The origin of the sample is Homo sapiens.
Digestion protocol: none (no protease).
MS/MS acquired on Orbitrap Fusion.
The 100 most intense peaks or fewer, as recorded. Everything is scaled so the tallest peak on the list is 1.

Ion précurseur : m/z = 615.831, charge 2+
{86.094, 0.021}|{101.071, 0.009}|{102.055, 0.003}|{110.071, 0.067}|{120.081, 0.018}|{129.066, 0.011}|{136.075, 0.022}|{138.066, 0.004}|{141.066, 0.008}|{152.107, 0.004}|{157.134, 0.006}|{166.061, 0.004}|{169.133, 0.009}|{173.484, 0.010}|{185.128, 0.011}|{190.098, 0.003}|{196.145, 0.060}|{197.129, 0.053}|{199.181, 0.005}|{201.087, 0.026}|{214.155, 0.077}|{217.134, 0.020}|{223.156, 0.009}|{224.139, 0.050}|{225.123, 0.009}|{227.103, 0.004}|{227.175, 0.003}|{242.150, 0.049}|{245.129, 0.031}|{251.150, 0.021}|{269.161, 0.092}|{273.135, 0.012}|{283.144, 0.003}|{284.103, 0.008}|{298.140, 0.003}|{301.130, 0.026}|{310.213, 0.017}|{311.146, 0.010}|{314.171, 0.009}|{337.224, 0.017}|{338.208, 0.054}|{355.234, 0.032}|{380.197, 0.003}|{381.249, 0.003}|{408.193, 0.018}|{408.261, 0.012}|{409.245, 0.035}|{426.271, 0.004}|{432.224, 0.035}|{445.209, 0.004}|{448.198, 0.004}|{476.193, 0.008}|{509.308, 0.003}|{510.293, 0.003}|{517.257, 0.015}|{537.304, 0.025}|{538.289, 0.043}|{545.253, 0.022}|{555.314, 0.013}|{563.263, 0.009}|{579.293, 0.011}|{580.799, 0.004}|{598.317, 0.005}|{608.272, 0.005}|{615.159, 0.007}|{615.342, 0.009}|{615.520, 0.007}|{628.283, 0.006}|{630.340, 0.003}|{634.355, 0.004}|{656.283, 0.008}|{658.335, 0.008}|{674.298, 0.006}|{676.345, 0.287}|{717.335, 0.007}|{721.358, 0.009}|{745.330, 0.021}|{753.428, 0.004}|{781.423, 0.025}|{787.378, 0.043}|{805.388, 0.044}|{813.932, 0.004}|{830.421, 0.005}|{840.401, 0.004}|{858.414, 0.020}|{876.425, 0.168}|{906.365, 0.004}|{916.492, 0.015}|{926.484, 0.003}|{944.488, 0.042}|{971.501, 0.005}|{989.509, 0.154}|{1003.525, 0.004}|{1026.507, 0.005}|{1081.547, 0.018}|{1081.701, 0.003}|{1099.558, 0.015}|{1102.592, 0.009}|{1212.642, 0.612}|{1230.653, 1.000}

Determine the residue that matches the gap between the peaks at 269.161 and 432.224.
Gap 163.063: tyrosine (Y), residue mass 163.063.

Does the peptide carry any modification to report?
No, none.

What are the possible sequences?
QLIAEPFYHL - 0.99

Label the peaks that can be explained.
101.071 a1 | 102.055 imm. E | 110.071 imm. H | 120.081 imm. F | 136.075 imm. Y | 157.134 internal IA-CO | 185.128 internal IA | 199.181 internal LI-CO | 201.087 internal AE | 214.155 a2 | 217.134 internal PF-CO | 224.139 b2-H2O | 225.123 b2-NH3 | 227.103 internal EP | 227.175 internal LI | 242.150 b2 | 245.129 internal PF | 251.150 y2-H2O | 269.161 y2 | 273.135 internal YH-CO | 298.140 internal AEP | 301.130 internal YH | 314.171 internal IAE | 337.224 b3-H2O | 338.208 b3-NH3 | 355.234 b3 | 408.193 internal PFY | 408.261 b4-H2O | 409.245 b4-NH3 | 426.271 b4 | 432.224 y3 | 445.209 internal AEPF | 448.198 internal FYH | 537.304 b5-H2O | 538.289 b5-NH3 | 545.253 internal PFYH | 555.314 b5 | 579.293 y4 | 634.355 b6-H2O | 676.345 y5 | 781.423 b7-H2O | 787.378 y6-H2O | 805.388 y6 | 858.414 y7-H2O | 876.425 y7 | 944.488 b8-H2O | 971.501 y8-H2O | 989.509 y8 | 1081.547 b9-H2O | 1099.558 b9 | 1102.592 y9 | 1230.653 p

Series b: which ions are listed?
b2, b3, b4, b5 and b9.

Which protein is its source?
Protein polybromo-1 (PBRM1, Q86U86), residues 402 to 411.

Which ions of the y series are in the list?
y2, y3, y4, y5, y6, y7, y8 and y9.